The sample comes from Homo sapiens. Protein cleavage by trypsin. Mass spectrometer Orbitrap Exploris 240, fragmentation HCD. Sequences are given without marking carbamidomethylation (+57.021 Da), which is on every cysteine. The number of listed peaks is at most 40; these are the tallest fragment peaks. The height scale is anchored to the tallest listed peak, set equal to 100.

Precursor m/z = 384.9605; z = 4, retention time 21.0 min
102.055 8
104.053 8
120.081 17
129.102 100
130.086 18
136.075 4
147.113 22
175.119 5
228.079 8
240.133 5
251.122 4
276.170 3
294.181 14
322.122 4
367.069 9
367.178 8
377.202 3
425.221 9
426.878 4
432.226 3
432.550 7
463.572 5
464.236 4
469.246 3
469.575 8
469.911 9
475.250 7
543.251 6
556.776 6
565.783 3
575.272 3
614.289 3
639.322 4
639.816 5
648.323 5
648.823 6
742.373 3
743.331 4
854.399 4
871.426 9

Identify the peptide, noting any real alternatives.
- LKERQEAEKMFK, probability 99%

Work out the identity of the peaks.
imm(E)	102.055
imm(M)	104.053
imm(F)	120.081
y(1)-H2O+	129.102
y(1)-NH3+	130.086
y(1)+	147.113
y(2)-H2O+	276.170
y(2)+	294.181
y(6)++	377.202
y(3)+	425.221
y(10)+++	432.550
y(11)+++	475.250
int ERQE	543.251
y(10)-H2O++	639.322
y(10)-NH3++	639.816
y(10)++	648.323
y(10)++ isotope	648.823

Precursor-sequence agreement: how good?
The computed m/z is 384.9605; the error is therefore -0.1 ppm.

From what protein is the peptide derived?
U2 small nuclear ribonucleoprotein A' (SNRPA1, P09661), residues 152 to 163.

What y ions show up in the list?
y1, y2, y3, y6, y10 and y11.